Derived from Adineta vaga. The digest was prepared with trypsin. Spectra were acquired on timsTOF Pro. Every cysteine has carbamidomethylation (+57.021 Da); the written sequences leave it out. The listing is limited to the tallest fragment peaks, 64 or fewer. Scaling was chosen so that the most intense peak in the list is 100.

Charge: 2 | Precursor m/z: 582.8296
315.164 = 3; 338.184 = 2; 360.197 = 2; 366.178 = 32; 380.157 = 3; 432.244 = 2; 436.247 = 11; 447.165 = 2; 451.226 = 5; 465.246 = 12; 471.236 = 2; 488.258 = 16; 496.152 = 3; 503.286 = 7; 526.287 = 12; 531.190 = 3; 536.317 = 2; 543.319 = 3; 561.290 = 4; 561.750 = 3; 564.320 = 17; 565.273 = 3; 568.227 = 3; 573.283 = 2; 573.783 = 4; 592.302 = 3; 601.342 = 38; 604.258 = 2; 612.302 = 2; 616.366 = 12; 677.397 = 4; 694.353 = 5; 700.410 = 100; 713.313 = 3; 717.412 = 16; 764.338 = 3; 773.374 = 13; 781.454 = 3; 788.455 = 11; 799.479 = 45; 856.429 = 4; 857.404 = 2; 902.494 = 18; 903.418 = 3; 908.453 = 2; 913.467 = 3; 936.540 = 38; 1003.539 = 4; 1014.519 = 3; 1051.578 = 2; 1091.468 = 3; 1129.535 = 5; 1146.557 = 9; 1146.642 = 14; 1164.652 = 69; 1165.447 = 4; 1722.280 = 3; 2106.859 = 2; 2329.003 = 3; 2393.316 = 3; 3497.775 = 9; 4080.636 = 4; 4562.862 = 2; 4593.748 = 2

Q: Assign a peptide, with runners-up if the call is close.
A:
* LDHVVIQQGR: 0.99

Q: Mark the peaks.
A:
a3: 338.184
y3: 360.197
b3: 366.178
b4: 465.246
y4-NH3: 471.236
y4: 488.258
y9²⁺: 526.287
a5: 536.317
b5: 564.320
y5: 601.342
b6: 677.397
y6: 700.410
y7: 799.479
y8: 936.540
parent: 1164.652

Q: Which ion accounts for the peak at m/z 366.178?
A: The ion at m/z 366.178 is b3, corresponding to the first 3 residues (LDH), charge 1+.

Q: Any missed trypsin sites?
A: Missed sites: 0.